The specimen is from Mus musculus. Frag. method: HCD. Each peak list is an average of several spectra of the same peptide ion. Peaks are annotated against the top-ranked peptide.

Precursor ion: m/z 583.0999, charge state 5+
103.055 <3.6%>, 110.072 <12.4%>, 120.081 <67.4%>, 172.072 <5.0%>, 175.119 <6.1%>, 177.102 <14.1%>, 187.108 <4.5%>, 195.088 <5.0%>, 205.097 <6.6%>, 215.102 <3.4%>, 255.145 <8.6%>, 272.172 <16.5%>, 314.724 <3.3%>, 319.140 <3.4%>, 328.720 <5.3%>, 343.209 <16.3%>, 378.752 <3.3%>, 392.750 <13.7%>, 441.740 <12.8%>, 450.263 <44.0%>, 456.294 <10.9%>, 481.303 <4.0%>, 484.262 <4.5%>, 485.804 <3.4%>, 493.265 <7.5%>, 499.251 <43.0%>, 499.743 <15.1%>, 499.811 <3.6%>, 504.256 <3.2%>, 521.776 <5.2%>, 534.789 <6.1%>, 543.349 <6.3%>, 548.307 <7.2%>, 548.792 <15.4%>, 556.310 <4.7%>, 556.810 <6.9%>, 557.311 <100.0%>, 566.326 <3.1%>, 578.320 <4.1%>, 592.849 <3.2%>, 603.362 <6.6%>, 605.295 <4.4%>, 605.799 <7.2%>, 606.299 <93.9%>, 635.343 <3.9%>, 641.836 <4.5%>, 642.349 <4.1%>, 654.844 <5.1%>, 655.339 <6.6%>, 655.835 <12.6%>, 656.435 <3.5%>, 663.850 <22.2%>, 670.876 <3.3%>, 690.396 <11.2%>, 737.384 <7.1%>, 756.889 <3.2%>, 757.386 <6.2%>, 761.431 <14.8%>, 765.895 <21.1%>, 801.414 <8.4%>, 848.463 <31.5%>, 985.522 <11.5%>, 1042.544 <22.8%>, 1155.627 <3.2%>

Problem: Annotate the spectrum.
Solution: y1 +R at 175.119; y2 +P at 272.172; y3 +A at 343.209; y4 +L at 456.294; y5 +F at 603.362; y6 +S at 690.396; y7 +A at 761.431; y8 +S at 848.463; y9 +H at 985.522; y9^2 at 493.265; y10 +G at 1042.544; y10^2 at 521.776; y11 +L at 1155.627; y11^2 at 578.320; y12^2 +N at 635.343; y13^2 +G at 663.850; y14^2 +F at 737.384; y15^2 +G at 765.895; y16^2 +A at 801.414; b5^2 at 441.740; b6^2 +D at 499.251; b7^2 +V at 548.792; b8^2 +D at 606.299; b9^2 +V at 655.835; y2-NH3 at 255.145; y9-H2O^2 at 484.262; y13-H2O^2 at 654.844; y13-NH3^2 at 655.339; y15-H2O^2 at 756.889; y15-NH3^2 at 757.386; b3-H3PO4 at 543.349; b4-H3PO4 at 656.435; b4-H3PO4^2 at 328.720; b5-H3PO4^2 at 392.750; b6-H3PO4^2 at 450.263; b8-H3PO4^2 at 557.311; b11-H3PO4^2 at 670.876; int(GN) at 172.072; int(GF-CO) at 177.102; int(DV-CO) at 187.108; int(GH) at 195.088; int(GF) at 205.097; int(DV) at 215.102; int(FGN) at 319.140; imm H at 110.072; imm F at 120.081

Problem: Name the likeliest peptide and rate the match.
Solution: [iTRAQ4plex]-K[iTRAQ4plex]GS[Phospho]LQDVDVAGFGNLGHSASFLAPR (0.99)

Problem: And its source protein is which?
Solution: Pleckstrin homology-like domain family B member 2 (Phldb2, Q8K1N2), residues 508 to 532.

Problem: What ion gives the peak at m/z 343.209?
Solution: It is y3 at m/z 343.209: the last 3 residues (APR), charge 1+.

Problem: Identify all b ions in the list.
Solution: b5, b6, b7, b8 and b9.